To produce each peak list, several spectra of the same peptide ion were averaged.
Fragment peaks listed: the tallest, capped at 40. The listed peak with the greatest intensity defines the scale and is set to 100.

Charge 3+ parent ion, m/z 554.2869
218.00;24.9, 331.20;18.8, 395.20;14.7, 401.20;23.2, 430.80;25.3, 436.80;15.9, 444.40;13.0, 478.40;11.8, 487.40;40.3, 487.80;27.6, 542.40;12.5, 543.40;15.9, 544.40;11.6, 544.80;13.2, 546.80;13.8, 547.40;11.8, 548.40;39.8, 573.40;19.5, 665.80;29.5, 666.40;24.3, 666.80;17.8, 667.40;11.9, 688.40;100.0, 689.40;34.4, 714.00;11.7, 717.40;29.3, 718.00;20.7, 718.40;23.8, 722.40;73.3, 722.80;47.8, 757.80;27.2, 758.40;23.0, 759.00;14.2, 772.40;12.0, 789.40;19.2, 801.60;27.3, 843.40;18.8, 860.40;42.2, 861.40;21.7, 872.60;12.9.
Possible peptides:
* NLTEEMAALDEIIAK - near certain, 99%
PTMs: none
Chemical formula: C71H121N17O26S
Calculated monoisotopic mass: 1659.8389 Da
Matched intensity: 68%
Backbone bonds with an ion: 9 of 14
Residues whose order the peaks leave open: N1-L2, T3-A7
Assignments:
688.40  y6
722.40  b13²⁺
860.40  b8
487.40  b9²⁺
548.40  precursor-H2O³⁺
689.40  y6+i
665.80  b12²⁺
717.40  y13²⁺
801.60  y7
757.80  b14²⁺
430.80  b8²⁺
218.00  y2
401.20  y7²⁺
861.40  b8+i
573.40  y5
789.40  b7
331.20  y3
436.80  y8²⁺
395.20  b7²⁺
544.80  b10²⁺
444.40  y4
872.60  y8
478.40  b9-H2O²⁺

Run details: Sample source (organism): Danio rerio. The fragmentation method was CID. Low-resolution MS/MS; allow 0.5 m/z on fragment masses.